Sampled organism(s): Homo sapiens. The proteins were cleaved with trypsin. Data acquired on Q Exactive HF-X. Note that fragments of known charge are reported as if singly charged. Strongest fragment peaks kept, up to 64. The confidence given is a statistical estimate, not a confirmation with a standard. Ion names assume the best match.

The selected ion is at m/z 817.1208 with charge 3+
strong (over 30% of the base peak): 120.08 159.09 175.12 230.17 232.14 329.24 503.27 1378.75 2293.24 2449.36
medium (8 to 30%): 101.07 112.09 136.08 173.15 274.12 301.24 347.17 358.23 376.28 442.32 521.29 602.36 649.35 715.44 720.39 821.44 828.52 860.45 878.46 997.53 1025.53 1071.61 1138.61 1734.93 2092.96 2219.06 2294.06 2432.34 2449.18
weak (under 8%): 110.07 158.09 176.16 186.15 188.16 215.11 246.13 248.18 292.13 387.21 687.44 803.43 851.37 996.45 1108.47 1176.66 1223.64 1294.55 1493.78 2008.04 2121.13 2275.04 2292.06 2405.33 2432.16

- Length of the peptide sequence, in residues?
  The peptide is 17 residues long.

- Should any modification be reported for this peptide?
  Yes, the peptide bears a TMT 6/10/11-plex tag on the N-terminus, carbamidomethylation on C3 and a TMT 6/10/11-plex tag on K12.

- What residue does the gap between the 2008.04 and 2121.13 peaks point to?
  The observed gap, 113.09, agrees with the residue mass of leucine or isoleucine (L/I), 113.08.

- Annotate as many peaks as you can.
  175.12 (y1 +R); 1176.66 (y8); 1378.75 (y10 +TT); 1493.78 (y11 +D); 1734.93 (y13 +IQ); 2008.04 (y15 +C(+57.02)I); 2121.13 (y16 +L); 329.24 (b1 +(+229.16)-V); 442.32 (b2 +L); 602.36 (b3 +C(+57.02)); 715.44 (b4 +I); 828.52 (b5 +I); 1071.61 (b7 +QD); 158.09 (y1-NH3); 301.24 (a1); 687.44 (a4); 2449.36 (prec); 387.21 (int LC(+57.02)I); 101.07 (imm Q); 112.09 (imm R-NH3); 230.17 (cleaved tag)

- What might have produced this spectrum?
  (+229.16)-VLC(+57.02)IIQDTTNSK(+229.16)TVNER (0.99)

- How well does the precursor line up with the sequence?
  With a calculated m/z of 817.1210, the error comes to -0.3 ppm.